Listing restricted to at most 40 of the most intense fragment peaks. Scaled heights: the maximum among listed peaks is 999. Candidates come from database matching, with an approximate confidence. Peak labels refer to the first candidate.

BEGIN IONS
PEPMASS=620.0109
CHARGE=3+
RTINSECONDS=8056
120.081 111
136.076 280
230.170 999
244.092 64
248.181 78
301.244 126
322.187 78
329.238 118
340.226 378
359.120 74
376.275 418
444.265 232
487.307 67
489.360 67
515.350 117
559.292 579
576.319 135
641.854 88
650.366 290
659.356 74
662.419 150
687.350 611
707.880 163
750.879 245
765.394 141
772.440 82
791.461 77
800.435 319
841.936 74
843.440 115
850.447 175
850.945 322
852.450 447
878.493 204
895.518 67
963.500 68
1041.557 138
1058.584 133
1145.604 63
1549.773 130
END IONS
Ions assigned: {"y1": 376.275, "y3++": 340.226, "y5": 895.518, "y6": 1058.584, "y8++": 650.366, "y9++": 707.880, "y10++": 765.394, "b1": 329.238, "b2": 444.265, "b3": 559.292, "b4": 687.350, "b5": 800.435, "b6": 963.500, "y2-NH3": 515.350, "y3-NH3": 662.419, "y4-NH3": 791.461, "y5-NH3": 878.493, "y6-NH3": 1041.557, "y8-NH3++": 641.854, "a1": 301.244, "a4": 659.356, "a5": 772.440, "int(DQ)": 244.092, "int(DDQ)": 359.120, "immonium F": 120.081, "immonium Y": 136.076, "intact tag": 230.170}
Putative peptide: [TMT6plex]-VDDQIYSEFRK[TMT6plex]
Probability correct: 99%
Modified residues: a TMT 6/10/11-plex tag on the N-terminus and a TMT 6/10/11-plex tag on K11
Formula: C78[13C]8H134N18[15N]2O25
Matched intensity: 75%
Cleavages seen: 8 of 10
From protein: Protein PBDC1 (PBDC1, Q9BVG4)
Location: 67-77
Protein's organism: Homo sapiens
Observed mass: 1857.011 Da
Order not fixed by the main ion series: S7-E8, F9-R10

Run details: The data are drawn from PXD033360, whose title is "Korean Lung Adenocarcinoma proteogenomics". Source organism: Homo sapiens. Proteolytic enzyme: trypsin. The mass spectrometer used was Q Exactive, with HCD as the fragmentation method.